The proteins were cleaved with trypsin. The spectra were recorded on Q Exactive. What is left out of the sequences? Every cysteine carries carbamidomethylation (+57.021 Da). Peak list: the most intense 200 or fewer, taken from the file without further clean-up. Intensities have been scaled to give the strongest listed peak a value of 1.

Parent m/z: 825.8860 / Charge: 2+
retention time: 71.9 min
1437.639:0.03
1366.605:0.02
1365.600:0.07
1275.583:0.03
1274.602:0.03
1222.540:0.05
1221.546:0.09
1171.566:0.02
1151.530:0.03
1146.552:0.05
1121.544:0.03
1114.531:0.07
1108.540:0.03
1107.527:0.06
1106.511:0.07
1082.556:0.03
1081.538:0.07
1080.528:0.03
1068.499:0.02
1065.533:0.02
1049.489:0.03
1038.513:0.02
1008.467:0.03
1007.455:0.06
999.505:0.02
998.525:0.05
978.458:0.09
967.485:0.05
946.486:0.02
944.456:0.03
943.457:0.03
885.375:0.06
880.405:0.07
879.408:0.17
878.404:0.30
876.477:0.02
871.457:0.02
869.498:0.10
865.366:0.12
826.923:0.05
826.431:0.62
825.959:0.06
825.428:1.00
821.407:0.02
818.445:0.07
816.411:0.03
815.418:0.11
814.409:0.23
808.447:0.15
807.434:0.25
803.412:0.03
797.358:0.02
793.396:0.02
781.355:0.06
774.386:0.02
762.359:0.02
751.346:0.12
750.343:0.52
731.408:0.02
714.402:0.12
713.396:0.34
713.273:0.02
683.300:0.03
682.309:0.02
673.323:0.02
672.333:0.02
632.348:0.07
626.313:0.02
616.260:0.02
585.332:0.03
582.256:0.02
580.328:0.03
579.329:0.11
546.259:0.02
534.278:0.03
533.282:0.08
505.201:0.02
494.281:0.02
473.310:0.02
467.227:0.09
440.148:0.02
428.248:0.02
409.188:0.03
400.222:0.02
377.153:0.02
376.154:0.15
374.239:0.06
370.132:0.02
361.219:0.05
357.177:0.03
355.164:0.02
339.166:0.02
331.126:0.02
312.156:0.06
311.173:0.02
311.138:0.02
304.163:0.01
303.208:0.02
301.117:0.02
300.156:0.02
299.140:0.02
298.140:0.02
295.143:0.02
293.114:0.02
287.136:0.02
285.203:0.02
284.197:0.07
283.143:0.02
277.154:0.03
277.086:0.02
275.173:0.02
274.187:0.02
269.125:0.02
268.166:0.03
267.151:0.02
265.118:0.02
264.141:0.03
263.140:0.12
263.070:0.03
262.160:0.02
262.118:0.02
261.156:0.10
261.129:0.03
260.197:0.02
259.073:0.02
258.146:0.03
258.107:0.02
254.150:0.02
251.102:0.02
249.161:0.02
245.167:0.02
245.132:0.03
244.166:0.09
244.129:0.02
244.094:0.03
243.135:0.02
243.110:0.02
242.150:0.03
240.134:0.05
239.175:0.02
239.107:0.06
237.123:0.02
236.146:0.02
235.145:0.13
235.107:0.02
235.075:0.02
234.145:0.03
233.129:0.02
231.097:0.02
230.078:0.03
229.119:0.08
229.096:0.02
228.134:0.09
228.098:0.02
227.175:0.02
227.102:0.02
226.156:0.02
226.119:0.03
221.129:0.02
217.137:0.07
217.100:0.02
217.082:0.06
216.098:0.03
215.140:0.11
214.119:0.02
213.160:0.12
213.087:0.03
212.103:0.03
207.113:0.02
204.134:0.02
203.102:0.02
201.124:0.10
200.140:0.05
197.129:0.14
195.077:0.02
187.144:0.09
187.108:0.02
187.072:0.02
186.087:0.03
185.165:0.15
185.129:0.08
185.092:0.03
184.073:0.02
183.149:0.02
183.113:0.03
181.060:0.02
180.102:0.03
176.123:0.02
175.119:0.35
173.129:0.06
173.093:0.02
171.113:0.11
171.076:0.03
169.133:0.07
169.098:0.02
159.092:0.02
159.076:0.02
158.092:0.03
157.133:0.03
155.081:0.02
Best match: LTAGSN[Deamidated]GALDPADYER (prob. 99%)
Modifications: deamidation on N6; Matched intensity: 20%; Cleavages seen: 12 of 15; Neutral mass: 1649.757 Da; Stretches of unproven order: L1-T2, G4-S5, P11-A12
Explained peaks: 175.119 y1; 304.163 y2; 467.227 y3; 582.256 y4; 750.343 y6; 865.366 y7; 978.458 y8; 1049.489 y9; 1106.511 y10; 1221.546 y11; 1365.600 y13; 683.300 y13++; 215.140 b2; 673.323 b8; 158.092 y1-NH3; 287.136 y2-NH3; 197.129 b2-H2O; 268.166 b3-H2O; 187.144 a2; 216.098 internal AGS; 242.150 internal GAL; 244.094 internal N[Deamidated]GA; 300.156 internal ALD; 331.126 internal AGSN[Deamidated]; 357.177 internal N[Deamidated]GAL; 176.123 y1 M+1; 751.346 y6 M+1; 1222.540 y11 M+1; 1366.605 y13 M+1